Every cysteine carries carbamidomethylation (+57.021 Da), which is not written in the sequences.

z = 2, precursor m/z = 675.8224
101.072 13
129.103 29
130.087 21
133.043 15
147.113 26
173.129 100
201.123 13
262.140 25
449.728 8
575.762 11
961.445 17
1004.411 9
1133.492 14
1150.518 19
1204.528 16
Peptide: TVCSRVEEQDK [90%]
Formula: C53H91N17O22S
Calculated mass: 1349.6245 Da
Precursor mass error: +4.2 ppm
Share of listed intensity explained: 95%
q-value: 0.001
Protein: Collagen alpha-1(XIV) chain (COL14A1, A0A9L0RD15)
Protein positions: 333-343
Residues the ladder does not order: T1-V2, C3-E8
Peak assignments: imm Q (101.07), y1-H2O (129.10), y1-NH3 (130.09), imm C(cam) (133.04), y1 (147.11), a2 (173.13), b2 (201.12), y2 (262.14), y9^2 (575.76), b8 (961.45), y9-NH3 (1133.49), y9 (1150.52), b10 (1204.53)

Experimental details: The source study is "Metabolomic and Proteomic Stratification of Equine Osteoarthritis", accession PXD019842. The sample derives from Equus caballus. The sample: material: synovial fluid; extract: ProteoMiner depleted. Protease used: trypsin. Mass spectrometer used: Q Exactive.